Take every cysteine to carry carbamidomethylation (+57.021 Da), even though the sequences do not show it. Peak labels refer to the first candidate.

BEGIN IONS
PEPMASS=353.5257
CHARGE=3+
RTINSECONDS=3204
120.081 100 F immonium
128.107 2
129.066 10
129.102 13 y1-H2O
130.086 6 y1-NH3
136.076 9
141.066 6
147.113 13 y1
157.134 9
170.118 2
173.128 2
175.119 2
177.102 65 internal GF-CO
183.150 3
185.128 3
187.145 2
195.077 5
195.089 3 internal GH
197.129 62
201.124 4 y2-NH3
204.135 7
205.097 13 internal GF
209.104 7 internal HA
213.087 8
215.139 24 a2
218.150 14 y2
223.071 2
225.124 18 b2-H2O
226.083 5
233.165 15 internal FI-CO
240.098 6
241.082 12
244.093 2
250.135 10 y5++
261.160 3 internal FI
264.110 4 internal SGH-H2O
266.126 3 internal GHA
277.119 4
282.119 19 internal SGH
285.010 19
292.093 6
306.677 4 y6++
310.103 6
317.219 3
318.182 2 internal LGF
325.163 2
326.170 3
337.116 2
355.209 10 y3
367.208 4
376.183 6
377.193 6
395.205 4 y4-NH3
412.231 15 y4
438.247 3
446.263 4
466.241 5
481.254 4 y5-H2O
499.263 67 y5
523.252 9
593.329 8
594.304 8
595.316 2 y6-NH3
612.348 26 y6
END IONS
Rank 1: ELGFISGHAK
Probability correct: 99%
Alternative assignments: n/a
Mods: none | Formula: C48H75N13O14 | Calculated mass: 1057.5556 Da | Organism: Bombyx mori | Measured neutral mass: 1057.555 Da | Order taken from the database: E1-F4

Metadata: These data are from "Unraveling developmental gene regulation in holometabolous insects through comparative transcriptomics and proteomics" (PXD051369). The biological source of the sample is Bombyx mori. The sample: material: whole animal; time: egg, freshly laid (white); stage: egg. The digest was prepared with trypsin. Instrument used: Orbitrap Exploris 480. Fragmentation used: HCD.